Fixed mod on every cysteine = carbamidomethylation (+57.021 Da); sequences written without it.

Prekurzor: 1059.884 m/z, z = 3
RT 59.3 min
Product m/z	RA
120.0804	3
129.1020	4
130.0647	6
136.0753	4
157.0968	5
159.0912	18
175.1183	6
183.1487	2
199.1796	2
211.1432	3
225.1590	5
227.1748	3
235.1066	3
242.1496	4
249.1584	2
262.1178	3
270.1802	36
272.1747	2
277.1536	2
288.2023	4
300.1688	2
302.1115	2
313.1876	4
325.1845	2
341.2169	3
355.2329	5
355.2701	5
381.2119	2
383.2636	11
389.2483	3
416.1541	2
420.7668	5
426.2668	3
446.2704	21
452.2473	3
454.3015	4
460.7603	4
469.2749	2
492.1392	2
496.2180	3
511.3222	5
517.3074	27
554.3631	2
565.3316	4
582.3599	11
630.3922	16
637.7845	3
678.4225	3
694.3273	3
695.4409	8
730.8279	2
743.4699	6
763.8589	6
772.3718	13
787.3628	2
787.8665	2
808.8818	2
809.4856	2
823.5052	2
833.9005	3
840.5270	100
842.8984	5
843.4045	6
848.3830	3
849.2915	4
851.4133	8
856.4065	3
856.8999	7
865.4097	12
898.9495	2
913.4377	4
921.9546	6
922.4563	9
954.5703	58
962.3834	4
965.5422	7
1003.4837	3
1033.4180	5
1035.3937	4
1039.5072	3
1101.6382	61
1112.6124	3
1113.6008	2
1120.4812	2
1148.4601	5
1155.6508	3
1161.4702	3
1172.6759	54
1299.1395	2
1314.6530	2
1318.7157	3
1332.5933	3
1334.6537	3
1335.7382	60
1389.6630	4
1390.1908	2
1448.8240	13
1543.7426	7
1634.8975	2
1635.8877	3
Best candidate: GVLLQALNDKDM[+15.9949]NDWLYAFNPLLAGTIR
Reliability: 99%
Other candidates: none found
Theoretical neutral mass: 3176.6329 Da
Share of listed intensity explained: 85%
Bonds covered: 21 of 27
Protein match: Kinesin-like protein KIF1B (KIF1B, O60333)
Protein positions: 1776-1803
Species: Homo sapiens
Observed mass: 3176.630 Da
Residues whose order the peaks leave open: G1-V2, D9-D14
Peak assignments:
- y1, 175.1183
- y2, 288.2023
- y3, 389.2483
- y4, 446.2704
- y5, 517.3074
- y6, 630.3922
- y7, 743.4699
- y8, 840.5270
- y8++, 420.7668
- y9, 954.5703
- y10, 1101.6382
- y11, 1172.6759
- y12, 1335.7382
- y13, 1448.8240
- y14, 1634.8975
- b2, 157.0968
- b3, 270.1802
- b4, 383.2636
- b5, 511.3222
- b6, 582.3599
- b7, 695.4409
- b8, 809.4856
- b14, 1543.7426
- b14++, 772.3718
- b15++, 865.4097
- b16++, 921.9546
- b17++, 1003.4837
- y8-NH3, 823.5052
- y9-NH3++, 469.2749
- y11-NH3, 1155.6508
- y12-NH3, 1318.7157
- b6-NH3, 565.3316
- b7-NH3, 678.4225
- b14-NH3++, 763.8589
- b15-H2O++, 856.4065
- b15-NH3++, 856.8999
- b16-NH3++, 913.4377
- a2, 129.1020
- a4, 355.2701
- a6, 554.3631
- internal PL-CO, 183.1487
- internal LL-CO, 199.1796
- internal PL, 211.1432
- internal LL, 227.1748
- internal YA, 235.1066
- internal LQ, 242.1496
- internal LY-CO, 249.1584
- internal FN, 262.1178
- internal WL-CO, 272.1747
- internal LY, 277.1536
- internal WL, 300.1688
- internal DW, 302.1115
- internal LQA, 313.1876
- internal NPL, 325.1845
- internal LLQ, 355.2329
- internal NDW, 416.1541
- internal LLQA, 426.2668
- internal VLLQ, 454.3015
- internal DM[+15.9949]ND, 492.1392
- internal YAFN, 496.2180
- imm(F), 120.0804
- imm(Y), 136.0753
- imm(W), 159.0912
- b16++ iso1, 922.4563
- y14 iso1, 1635.8877

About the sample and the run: The sample was obtained from Homo sapiens. Cleaved with trypsin. Fragmentation method: HCD.